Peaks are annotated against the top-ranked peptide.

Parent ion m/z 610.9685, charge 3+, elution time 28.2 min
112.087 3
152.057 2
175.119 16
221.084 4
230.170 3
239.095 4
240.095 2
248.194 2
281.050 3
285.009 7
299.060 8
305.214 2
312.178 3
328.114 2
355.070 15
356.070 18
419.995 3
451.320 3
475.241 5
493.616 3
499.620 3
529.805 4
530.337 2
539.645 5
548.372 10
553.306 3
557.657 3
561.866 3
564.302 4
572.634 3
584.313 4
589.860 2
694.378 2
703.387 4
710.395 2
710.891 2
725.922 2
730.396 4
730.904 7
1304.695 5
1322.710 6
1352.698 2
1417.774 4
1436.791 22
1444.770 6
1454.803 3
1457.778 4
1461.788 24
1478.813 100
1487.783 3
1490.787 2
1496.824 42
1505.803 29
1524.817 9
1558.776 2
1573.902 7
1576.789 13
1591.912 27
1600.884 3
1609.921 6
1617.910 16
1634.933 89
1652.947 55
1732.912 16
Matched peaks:
175.119: y1
475.241: y3
112.087: imm. R-NH3
553.306: y6-H3PO4++
312.178: y2
305.214: intact tag
530.337: b2-H3PO4
1558.776: b7-H3PO4
Best hit: [TMTpro]-S[Phospho]RS[Phospho]K[TMTpro]EYHR
Est. probability: 85%
Modified residues: a TMTpro tag on the N-terminus, phosphorylation on S1, phosphorylation on S3 and a TMTpro tag on K4 | Precursor error: +0.0 ppm | Stretches of unproven order: S1-E5

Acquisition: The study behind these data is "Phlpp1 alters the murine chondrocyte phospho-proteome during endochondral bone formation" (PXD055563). The material is from Mus musculus. Recorded for this sample: material: chondrocytes; extract: phosphopeptide enriched (Fe-NTA); fraction: 03. Digestion of the proteins employed trypsin. These spectra were measured on Orbitrap Fusion Lumos.